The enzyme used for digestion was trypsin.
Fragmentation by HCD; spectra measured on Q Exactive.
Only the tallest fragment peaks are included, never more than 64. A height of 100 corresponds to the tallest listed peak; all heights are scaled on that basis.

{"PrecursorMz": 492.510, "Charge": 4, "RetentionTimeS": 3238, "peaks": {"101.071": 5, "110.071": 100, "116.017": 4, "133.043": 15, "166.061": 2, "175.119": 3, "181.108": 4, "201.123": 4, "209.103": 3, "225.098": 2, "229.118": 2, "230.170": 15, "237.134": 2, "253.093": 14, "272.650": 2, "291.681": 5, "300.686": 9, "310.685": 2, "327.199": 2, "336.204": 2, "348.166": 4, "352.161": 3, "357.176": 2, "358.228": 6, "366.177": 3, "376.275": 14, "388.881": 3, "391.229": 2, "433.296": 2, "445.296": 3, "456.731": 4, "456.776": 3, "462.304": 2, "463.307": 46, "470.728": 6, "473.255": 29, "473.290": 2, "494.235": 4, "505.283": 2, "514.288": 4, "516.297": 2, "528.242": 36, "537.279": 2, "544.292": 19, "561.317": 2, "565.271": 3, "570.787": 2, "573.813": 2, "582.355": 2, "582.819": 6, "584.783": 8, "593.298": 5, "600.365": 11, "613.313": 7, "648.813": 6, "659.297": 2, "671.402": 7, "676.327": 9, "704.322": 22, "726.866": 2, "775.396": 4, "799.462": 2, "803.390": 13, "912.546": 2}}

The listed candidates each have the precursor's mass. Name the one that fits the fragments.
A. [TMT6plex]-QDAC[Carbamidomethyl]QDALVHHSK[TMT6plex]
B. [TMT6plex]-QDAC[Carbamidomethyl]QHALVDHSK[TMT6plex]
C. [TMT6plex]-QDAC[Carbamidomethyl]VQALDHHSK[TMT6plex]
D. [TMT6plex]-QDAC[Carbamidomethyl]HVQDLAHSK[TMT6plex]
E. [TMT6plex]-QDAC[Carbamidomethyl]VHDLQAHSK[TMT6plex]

[TMT6plex]-QDAC[Carbamidomethyl]VHDLQAHSK[TMT6plex], choice E. Matched ions (b and y): 9 for A, 9 for B, 12 for C, 14 for D and 21 for E.

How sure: confident, 99%
Peaks accounted for: immonium Q at 101.071; immonium H at 110.071; immonium C(cam) at 133.043; AH-CO internal at 181.108; DL-CO internal at 201.123; AH internal at 209.103; HS internal at 225.098; DL internal at 229.118; intact tag at 230.170; VH internal at 237.134; HD internal at 253.093; y3-H2O^2+ at 291.681; y3^2+ at 300.686; y4-H2O^2+ at 327.199; y4^2+ at 336.204; VHD internal at 352.161; DLQ internal at 357.176; b1 at 358.228; HDL internal at 366.177; y1 at 376.275; y8^3+ at 388.881; y5-H2O^2+ at 391.229; y2-H2O at 445.296; y6^2+ at 456.776; y2 at 463.307; b6^2+ at 470.728; b2 at 473.255; HDLQ internal at 494.235; y7-H2O^2+ at 505.283; y7^2+ at 514.288; a3 at 516.297; b7^2+ at 528.242; b3 at 544.292; y8-H2O^2+ at 573.813; y3-H2O at 582.355; y8^2+ at 582.819; b8^2+ at 584.783; y3 at 600.365; b9^2+ at 648.813; y4 at 671.402; a4 at 676.327; b4 at 704.322; a5 at 775.396; y5 at 799.462; b5 at 803.390; y6 at 912.546